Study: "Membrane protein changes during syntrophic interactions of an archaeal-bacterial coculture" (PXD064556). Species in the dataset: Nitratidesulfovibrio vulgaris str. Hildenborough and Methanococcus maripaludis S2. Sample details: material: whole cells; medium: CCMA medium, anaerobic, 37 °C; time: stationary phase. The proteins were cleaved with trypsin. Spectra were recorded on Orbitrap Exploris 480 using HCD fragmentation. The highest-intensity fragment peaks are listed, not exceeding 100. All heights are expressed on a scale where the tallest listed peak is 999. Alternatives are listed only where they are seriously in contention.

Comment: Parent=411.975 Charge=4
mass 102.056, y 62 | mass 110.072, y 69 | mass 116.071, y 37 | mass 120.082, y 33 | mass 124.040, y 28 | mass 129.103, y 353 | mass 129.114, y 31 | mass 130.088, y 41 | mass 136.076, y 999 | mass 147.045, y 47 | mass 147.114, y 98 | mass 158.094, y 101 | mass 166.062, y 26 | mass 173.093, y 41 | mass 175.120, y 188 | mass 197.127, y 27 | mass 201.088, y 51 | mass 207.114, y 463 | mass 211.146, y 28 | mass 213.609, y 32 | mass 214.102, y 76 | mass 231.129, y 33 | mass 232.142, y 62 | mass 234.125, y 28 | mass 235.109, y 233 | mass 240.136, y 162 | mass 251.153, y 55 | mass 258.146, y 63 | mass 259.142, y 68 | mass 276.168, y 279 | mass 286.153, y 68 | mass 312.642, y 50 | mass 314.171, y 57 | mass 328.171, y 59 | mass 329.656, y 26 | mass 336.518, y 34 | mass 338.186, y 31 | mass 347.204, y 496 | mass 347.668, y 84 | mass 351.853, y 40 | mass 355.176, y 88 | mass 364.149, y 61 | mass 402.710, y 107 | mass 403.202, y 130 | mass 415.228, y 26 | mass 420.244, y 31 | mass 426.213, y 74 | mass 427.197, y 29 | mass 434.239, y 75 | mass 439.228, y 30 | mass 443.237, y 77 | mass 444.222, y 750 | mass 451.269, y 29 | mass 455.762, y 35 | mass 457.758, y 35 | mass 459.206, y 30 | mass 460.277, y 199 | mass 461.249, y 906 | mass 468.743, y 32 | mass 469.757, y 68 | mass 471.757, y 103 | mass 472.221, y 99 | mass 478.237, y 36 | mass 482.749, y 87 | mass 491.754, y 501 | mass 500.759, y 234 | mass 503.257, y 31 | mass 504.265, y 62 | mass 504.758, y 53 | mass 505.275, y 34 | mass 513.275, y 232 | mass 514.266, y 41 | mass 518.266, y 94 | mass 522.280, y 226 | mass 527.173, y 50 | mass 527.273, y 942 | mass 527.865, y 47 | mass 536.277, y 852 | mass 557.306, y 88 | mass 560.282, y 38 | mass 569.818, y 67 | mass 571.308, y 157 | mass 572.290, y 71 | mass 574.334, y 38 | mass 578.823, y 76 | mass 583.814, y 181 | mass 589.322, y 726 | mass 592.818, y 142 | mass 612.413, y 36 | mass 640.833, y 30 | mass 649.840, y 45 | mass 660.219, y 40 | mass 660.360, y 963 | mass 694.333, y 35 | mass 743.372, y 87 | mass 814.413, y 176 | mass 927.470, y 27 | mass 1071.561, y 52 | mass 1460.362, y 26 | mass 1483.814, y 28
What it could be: {"EKKDRVEDALNATR": "firm, 98%"}
Explained intensity: 45%
Bond coverage: 7 of 13
Protein's organism: Nitratidesulfovibrio vulgaris
Precursor neutral mass: 1643.871 Da
Peak identities: a1 = 102.056 | Imm-R = 129.114 | y1-NH3 = 158.094 | int AT = 173.093 | y1 = 175.120 | y4++ = 231.129 | b2-H2O = 240.136 | b2 = 258.146 | y2-NH3 = 259.142 | y2 = 276.168 | y3 = 347.204 | b7-H2O++ = 434.239 | y4-H2O = 443.237 | y4-NH3 = 444.222 | y4 = 461.249 | b8-H2O++ = 491.754 | b8++ = 500.759 | b9-H2O++ = 527.273 | b9++ = 536.277 | y5-NH3 = 557.306 | y5 = 574.334 | b10-H2O++ = 583.814 | b10++ = 592.818 | b11-H2O++ = 640.833 | b11++ = 649.840 | y7-NH3 = 743.372
Looks chimeric with: YAELAEK [z=2] - y1 = 147.114 | b2 = 235.109 | b3 = 364.149 | y4 = 460.277 | y5 = 589.322 | y6 = 660.360